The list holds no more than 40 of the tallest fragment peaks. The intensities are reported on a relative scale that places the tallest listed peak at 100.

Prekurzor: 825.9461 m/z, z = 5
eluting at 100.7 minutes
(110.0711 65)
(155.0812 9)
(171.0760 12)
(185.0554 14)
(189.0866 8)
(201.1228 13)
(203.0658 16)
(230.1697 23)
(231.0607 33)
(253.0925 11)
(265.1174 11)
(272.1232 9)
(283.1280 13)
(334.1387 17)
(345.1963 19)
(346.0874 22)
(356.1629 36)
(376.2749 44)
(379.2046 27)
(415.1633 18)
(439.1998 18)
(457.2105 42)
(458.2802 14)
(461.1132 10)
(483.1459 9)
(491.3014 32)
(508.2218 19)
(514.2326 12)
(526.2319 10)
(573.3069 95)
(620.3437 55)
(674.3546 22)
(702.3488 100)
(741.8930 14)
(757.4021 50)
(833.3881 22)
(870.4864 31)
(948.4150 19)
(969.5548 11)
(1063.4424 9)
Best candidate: (tmt)-DLDEMDDDDDDDDVGDHDDDHPGMEVVLHEDK(tmt) (90%)
Modified residues: a TMT 6/10/11-plex tag on the N-terminus and a TMT 6/10/11-plex tag on K32 | Molecular formula: C161[13C]8H251N41[15N]2O73S2 | Precursor mass error: +1.0 ppm | Backbone bonds with an ion: 14 of 31 | From protein: 116 kDa U5 small nuclear ribonucleoprotein component (EFTUD2, Q15029) | Order not fixed by the main ion series: D8-H21, P22-V26
Assigned peaks: imm. H at 110.07; internal PG at 155.08; internal DD-CO at 203.07; whole tag at 230.17; internal DD at 231.06; internal DH at 253.09; internal DVG at 272.12; b1 at 345.20; internal DDD at 346.09; y1 at 376.27; y4++ at 379.20; internal PGME at 415.16; b2 at 458.28; internal DDDD at 461.11; internal DHDD at 483.15; y2 at 491.30; internal PGMEV at 514.23; b3 at 573.31; y3 at 620.34; a4 at 674.35; b4 at 702.35; y11++ at 741.89; y4 at 757.40; b5 at 833.39; y5 at 870.49; b6 at 948.42; y6 at 969.55; b7 at 1063.44

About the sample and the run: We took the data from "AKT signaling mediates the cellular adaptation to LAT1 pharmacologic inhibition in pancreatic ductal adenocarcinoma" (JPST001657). Source species: Homo sapiens. Experimental condition: strain: MIA PaCa-2; material: cells. Cleaved with trypsin. Acquired on Q Exactive.